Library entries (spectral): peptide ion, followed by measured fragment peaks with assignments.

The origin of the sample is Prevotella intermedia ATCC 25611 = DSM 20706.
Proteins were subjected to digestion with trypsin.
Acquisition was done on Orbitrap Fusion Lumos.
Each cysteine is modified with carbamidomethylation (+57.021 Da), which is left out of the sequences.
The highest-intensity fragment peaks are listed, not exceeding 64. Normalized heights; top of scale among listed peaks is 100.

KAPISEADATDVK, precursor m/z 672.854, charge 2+
mass 935.4301 ab 100 ann y9
mass 129.1017 ab 84 ann y1-H2O
mass 573.2873 ab 55 ann y11++
mass 1145.5659 ab 53 ann y11
mass 183.1487 ab 49 ann int PI-CO
mass 246.1808 ab 37 ann y2
mass 147.1123 ab 26 ann y1
mass 211.1437 ab 26 ann int PI
mass 1099.5243 ab 17 ann b11
mass 1048.5117 ab 17 ann y10
mass 719.3562 ab 17 ann y7
mass 900.3938 ab 16
mass 136.0752 ab 15
mass 848.3981 ab 14 ann y8
mass 533.2928 ab 13 ann y5
mass 1216.6060 ab 13 ann y12
mass 217.0815 ab 12 ann int SE
mass 200.1389 ab 11 ann b2
mass 130.0857 ab 9 ann y1-NH3
mass 850.3471 ab 8
mass 648.3196 ab 7 ann y6
mass 427.2195 ab 7 ann int PISE
mass 185.1280 ab 7
mass 722.2885 ab 6
mass 101.1068 ab 6 ann a1
mass 361.2075 ab 6 ann y3
mass 155.1173 ab 6
mass 462.2557 ab 6 ann y4
mass 613.2827 ab 6 ann int PISEAD
mass 298.1760 ab 6 ann int PIS
mass 189.0865 ab 6 ann int SE-CO
mass 812.4120 ab 6 ann b8
mass 182.1283 ab 6 ann b2-H2O
mass 380.1462 ab 6
mass 964.4347 ab 5
mass 940.4192 ab 5
mass 157.1331 ab 5
mass 963.4337 ab 5
mass 110.0708 ab 5
mass 288.1181 ab 5 ann int SEA
mass 690.2601 ab 5
mass 169.0968 ab 5 ann int AP
mass 663.8509 ab 5 ann prec-H2O++
mass 608.8062 ab 5 ann y12++
mass 249.1596 ab 4
mass 771.3118 ab 4
mass 971.4187 ab 4
mass 917.4212 ab 4 ann y9-H2O
mass 593.2472 ab 4
mass 183.1122 ab 4 ann b2-NH3
mass 239.1139 ab 4
mass 178.2438 ab 4
mass 175.1183 ab 4
mass 498.2563 ab 4 ann int PISEA
mass 999.4534 ab 4
mass 564.7855 ab 4
mass 874.4171 ab 4
mass 903.4058 ab 4
mass 409.2064 ab 4
mass 474.1819 ab 4
mass 684.3145 ab 4
mass 256.1651 ab 3
mass 393.2505 ab 3 ann b4-NH3
mass 656.3209 ab 3
Certainty: firm, 99%